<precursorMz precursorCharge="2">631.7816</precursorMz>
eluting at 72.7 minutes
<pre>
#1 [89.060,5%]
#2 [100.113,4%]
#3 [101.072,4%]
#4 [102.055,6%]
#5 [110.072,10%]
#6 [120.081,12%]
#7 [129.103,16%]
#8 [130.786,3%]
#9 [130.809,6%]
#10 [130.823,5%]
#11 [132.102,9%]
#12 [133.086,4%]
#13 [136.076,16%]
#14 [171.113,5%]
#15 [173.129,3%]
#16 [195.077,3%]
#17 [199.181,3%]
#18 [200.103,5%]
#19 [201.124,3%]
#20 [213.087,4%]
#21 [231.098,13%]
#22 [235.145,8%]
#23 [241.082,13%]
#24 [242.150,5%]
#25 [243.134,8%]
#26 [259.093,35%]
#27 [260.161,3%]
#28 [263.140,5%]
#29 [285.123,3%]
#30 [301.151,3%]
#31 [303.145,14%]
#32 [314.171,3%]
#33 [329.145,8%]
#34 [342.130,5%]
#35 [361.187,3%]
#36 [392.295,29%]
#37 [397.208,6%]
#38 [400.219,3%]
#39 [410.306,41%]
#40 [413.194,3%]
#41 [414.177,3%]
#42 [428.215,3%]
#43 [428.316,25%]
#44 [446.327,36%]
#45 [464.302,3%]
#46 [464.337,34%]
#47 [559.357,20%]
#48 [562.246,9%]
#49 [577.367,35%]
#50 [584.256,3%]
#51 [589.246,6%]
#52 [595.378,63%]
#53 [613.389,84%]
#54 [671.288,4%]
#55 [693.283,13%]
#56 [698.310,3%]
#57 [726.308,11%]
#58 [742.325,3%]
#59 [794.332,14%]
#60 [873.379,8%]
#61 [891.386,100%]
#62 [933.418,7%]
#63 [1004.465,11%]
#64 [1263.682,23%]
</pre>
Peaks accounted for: 303.145 -> y2 +HF | 562.246 -> y4 +MQ | 693.283 -> y5 +M | 794.332 -> y6 +T | 891.386 -> y7 +P | 1004.465 -> y8 +L | 259.093 -> b2 +EE | 413.194 -> y3-H2O | 414.177 -> y3-NH3 | 873.379 -> y7-H2O | 241.082 -> b2-H2O | 102.055 -> a1 | 231.098 -> a2 | 589.246 -> PTMMQ internal | 726.308 -> PTMMQH internal | 101.072 -> imm(Q) | 110.072 -> imm(H) | 120.081 -> imm(F)
Best candidate: EELPTMMQHF (near certain, 99%)
Precursor error: +1.2 ppm
Bonds covered: 6 of 9
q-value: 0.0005
Source protein: Glutathione S-transferase Mu 4 (GSTM4, Q03013)
Protein positions: 129-138
Precursor neutral mass: 1261.549 Da

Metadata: The sample is from Homo sapiens. Experimental condition: material: lung tumor tissue; clinical group: non-small cell lung carcinoma; extract: MHC class I immunoprecipitation (W6/32), eluted peptides. The workflow contained no protease digestion step. Tandem mass spectra were obtained on orbitrap.